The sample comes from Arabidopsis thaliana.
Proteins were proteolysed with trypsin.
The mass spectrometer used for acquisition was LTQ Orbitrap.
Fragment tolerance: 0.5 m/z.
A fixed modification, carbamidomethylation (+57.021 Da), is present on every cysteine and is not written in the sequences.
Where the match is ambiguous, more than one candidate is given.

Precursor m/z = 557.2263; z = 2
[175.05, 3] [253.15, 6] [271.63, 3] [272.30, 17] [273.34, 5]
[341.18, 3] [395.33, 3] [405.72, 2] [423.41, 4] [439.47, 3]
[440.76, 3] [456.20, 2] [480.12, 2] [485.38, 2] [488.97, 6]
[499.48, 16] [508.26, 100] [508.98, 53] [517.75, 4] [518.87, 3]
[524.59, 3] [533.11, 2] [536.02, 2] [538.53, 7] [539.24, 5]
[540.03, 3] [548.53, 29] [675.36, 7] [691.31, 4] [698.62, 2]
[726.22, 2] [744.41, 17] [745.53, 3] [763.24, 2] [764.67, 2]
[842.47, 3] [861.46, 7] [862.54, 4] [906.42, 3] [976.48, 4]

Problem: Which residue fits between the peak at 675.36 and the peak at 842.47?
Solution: A gap of 167.11 fits serine (S) with phosphorylation, residue mass 167.00.

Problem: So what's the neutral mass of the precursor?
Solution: M = (m/z − 1.00728) × 2 = 1112.438 Da.

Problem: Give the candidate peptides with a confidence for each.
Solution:
#1 HDGIHDS[Phospho]PR (prob. 99%)

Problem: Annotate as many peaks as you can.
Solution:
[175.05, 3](unknown) [253.15, 6](b(2)) [271.63, 3](unknown) [272.30, 17](y(2)) [273.34, 5](unknown)
[341.18, 3](y(3)-98) [395.33, 3](a(4)) [405.72, 2](unknown) [423.41, 4](b(4)) [439.47, 3](unknown)
[440.76, 3](unknown) [456.20, 2](y(4)-98) [480.12, 2](unknown) [485.38, 2](unknown) [488.97, 6](y(8)^2)
[499.48, 16](unknown) [508.26, 100](prec-98^2) [508.98, 53](unknown) [517.75, 4](unknown) [518.87, 3](unknown)
[524.59, 3](unknown) [533.11, 2](unknown) [536.02, 2](unknown) [538.53, 7](unknown) [539.24, 5](unknown)
[540.03, 3](unknown) [548.53, 29](prec-18^2) [675.36, 7](b(6)) [691.31, 4](y(5)) [698.62, 2](unknown)
[726.22, 2](unknown) [744.41, 17](b(7)-98) [745.53, 3](b(7)-98 M+1) [763.24, 2](unknown) [764.67, 2](unknown)
[842.47, 3](b(7)) [861.46, 7](y(7)) [862.54, 4](y(7) M+1) [906.42, 3](unknown) [976.48, 4](y(8))

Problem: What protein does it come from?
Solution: Alkaline/neutral invertase CINV1 (CINV1, Q9LQF2), residues 55 to 63.